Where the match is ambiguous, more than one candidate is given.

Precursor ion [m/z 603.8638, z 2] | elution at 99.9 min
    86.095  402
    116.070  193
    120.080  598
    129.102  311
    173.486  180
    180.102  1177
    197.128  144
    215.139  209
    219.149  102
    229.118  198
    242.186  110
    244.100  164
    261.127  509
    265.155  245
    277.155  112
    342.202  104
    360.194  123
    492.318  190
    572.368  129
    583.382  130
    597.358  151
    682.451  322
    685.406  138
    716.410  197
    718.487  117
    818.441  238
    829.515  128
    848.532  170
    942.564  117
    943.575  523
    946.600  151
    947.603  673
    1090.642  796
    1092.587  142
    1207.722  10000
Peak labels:
86.095  imm. L/I
120.080  imm. F
197.128  b2-CH4SO+
261.127  b2+
265.155  y2+
360.194  b3+
492.318  y4+
718.487  y6+
829.515  y7-H2O+
942.564  b8+
946.600  y8+
Best match: LM[Oxidation]VELLKVFV - highly likely, 90%
Modifications: oxidation on M2
Molecular formula: C58H99N11O14S
Calculated mass: 1205.7094 Da
Precursor error: +3.0 ppm
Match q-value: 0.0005
Residues whose order the peaks leave open: L1-M2, K7-V8, F9-V10

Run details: The biological material was derived from Homo sapiens. Recorded for this sample: run type: fraction series; strain: SK-N-MC expressing HLA-A*02:01; material: cells; health: Ewing sarcoma; treatment: untreated; extract: HLA class I peptides (bb7.2 immunoprecipitation); fraction: 2. Data were acquired on peptides that had not been treated with a protease. Instrument used: Orbitrap Fusion.